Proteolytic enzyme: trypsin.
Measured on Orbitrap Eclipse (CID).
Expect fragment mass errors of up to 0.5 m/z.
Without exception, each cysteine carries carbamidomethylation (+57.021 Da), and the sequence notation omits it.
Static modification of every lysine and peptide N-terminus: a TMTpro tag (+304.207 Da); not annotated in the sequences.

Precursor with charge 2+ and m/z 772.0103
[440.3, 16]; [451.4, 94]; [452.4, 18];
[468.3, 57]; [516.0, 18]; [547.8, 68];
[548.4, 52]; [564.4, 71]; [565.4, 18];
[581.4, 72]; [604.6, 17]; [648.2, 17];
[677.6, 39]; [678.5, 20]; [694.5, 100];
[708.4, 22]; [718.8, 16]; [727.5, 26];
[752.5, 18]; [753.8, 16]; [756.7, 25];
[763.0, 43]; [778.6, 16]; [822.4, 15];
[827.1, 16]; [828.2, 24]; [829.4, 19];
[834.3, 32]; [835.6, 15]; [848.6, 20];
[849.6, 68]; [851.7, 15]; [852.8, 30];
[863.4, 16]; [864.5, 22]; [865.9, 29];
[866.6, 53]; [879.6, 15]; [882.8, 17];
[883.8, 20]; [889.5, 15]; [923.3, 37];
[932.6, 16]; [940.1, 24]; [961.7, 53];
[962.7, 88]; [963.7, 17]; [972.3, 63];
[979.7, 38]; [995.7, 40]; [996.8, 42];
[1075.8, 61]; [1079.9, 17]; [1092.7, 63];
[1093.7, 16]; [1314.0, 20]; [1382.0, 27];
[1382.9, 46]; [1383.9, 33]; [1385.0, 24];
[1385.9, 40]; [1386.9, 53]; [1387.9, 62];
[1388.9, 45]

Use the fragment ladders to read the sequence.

Charge 2+ and m/z 772.0103 put the neutral mass of the precursor at 1542.006 Da.

y series, reading in from the C-terminus, initial value water plus a proton (19.018):
y1 451.4: +432.4 = K(+304.21)
y2 564.4: +113.0 = L/I
y3 677.6: +113.2 = L/I
y4 778.6: +101.0 = T
y5 849.6: +71.0 = A
y6 962.7: +113.1 = L/I
y7 1075.8: +113.1 = L/I
From the last y ion to the whole peptide (MH+): 467.2 = Y with the terminal +304.21

b ladder as read from the N-terminus, with a proton (1.007) as the base:
b1 468.3: +467.3 = Y with the terminal +304.21
b2 581.4: +113.1 = L/I
b3 694.5: +113.1 = L/I
b5 866.6: +172.1 = maybe A + T, or D + G; order not shown
b6 979.7: +113.1 = L/I
b7 1092.7: +113.0 = L/I
Step from the final b ion to the whole peptide (MH+ - H2O): 432.3 = K(+304.21)

The matching sequence is YILATLLK, which has a calculated mass of 1542.004 Da. The mass differences alone cannot distinguish L from I.

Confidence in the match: very strong, 99%
Matched peaks: 440.3 a1, 451.4 y1, 452.4 y1 M+1, 468.3 b1, 564.4 y2, 565.4 y2 M+1, 581.4 b2, 677.6 y3, 678.5 y3 M+1, 694.5 b3, 763.0 parent-H2O 2+, 778.6 y4, 848.6 b5-H2O, 849.6 y5, 866.6 b5, 961.7 b6-H2O, 962.7 y6, 963.7 y6 M+1, 979.7 b6, 1075.8 y7, 1092.7 b7, 1093.7 b7 M+1